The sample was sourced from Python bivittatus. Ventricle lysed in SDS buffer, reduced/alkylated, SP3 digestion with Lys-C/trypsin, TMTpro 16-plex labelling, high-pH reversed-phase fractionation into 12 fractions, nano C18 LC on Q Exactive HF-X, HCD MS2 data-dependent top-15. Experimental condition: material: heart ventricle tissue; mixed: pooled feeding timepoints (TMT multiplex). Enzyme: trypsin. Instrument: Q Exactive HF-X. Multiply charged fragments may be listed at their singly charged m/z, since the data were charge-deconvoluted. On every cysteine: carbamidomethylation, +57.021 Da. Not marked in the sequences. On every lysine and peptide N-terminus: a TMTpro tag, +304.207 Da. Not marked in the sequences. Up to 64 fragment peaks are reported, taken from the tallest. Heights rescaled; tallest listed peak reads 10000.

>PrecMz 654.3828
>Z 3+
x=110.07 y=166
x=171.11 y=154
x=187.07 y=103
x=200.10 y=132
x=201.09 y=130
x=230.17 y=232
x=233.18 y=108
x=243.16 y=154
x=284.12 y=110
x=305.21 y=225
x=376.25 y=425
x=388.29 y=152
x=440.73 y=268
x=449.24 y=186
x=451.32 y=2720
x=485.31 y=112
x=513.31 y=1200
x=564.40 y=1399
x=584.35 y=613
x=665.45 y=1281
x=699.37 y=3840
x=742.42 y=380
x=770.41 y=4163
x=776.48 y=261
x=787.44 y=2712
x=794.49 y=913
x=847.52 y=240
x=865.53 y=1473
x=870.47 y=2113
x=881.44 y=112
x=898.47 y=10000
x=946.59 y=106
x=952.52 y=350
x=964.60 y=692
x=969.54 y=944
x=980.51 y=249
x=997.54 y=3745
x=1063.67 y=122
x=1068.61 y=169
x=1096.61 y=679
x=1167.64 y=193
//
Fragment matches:
451.32  y1
564.40  y2
665.45  y3
794.49  y4
865.53  y5
964.60  y6
1063.67  y7
376.25  b1
513.31  b2
584.35  b3
699.37  b4
770.41  b5
898.47  b6
997.54  b7
1096.61  b8
1167.64  b9
776.48  y4-H2O
847.52  y5-H2O
946.59  y6-H2O
881.44  b6-NH3
440.73  b6-H2O++
980.51  b7-NH3
485.31  a2
742.42  a5
870.47  a6
969.54  a7
1068.61  a8
171.11  internal VA
187.07  internal AD
200.10  internal AQ
201.09  internal AE
110.07  imm(H)
305.21  tag ion
Peptide: AHADAQVVAETLK
Probability correct: 99%
Other contenders: -
Calculated monoisotopic mass: 1960.1239 Da; Precursor mass error: +1.4 ppm; Matched intensity: 91%; Backbone bonds with an ion: 12 of 12; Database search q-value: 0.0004; Protein match: Annexin (ANXA6, A0A9F2NVL4); Residues: 314-326; Protein's organism: Python bivittatus; Stretches of unproven order: none